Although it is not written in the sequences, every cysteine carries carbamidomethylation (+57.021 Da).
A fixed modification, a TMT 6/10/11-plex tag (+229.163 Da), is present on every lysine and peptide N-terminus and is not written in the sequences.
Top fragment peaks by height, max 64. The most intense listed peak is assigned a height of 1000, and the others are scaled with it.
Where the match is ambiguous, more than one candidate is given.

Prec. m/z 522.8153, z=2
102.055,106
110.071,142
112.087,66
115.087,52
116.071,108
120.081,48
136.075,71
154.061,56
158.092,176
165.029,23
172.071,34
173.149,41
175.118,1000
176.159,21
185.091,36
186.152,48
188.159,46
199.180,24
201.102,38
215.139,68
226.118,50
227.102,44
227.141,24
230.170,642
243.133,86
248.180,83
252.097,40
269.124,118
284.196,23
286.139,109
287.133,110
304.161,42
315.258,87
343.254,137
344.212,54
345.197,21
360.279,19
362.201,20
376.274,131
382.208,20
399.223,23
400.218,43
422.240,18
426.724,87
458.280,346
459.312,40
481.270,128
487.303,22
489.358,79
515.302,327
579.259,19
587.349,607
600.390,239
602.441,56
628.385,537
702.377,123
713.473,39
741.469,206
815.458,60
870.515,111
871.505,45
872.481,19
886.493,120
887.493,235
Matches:
1. LDGLLER [tentative, 50%]
2. IDGILER [tentative, 50%]
What each peak is (first sequence):
* 175.12 = y1
* 304.16 = y2
* 587.35 = y5
* 702.38 = y6
* 343.25 = b1
* 458.28 = b2
* 515.30 = b3
* 628.39 = b4
* 741.47 = b5
* 870.52 = b6
* 158.09 = y1-NH3
* 287.13 = y2-NH3
* 400.22 = y3-NH3
* 315.26 = a1
* 487.30 = a3
* 600.39 = a4
* 713.47 = a5
* 215.14 = internal LE-CO
* 243.13 = internal LE
* 284.20 = internal GLL
* 286.14 = internal DGL
* 399.22 = internal DGLL
* 102.06 = E immonium
* 112.09 = R-NH3 immonium
* 230.17 = cleaved tag

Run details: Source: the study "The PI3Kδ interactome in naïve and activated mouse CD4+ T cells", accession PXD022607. The sample was taken from Mus musculus. Protease: trypsin. Instrument: Q Exactive Plus; fragmentation: HCD.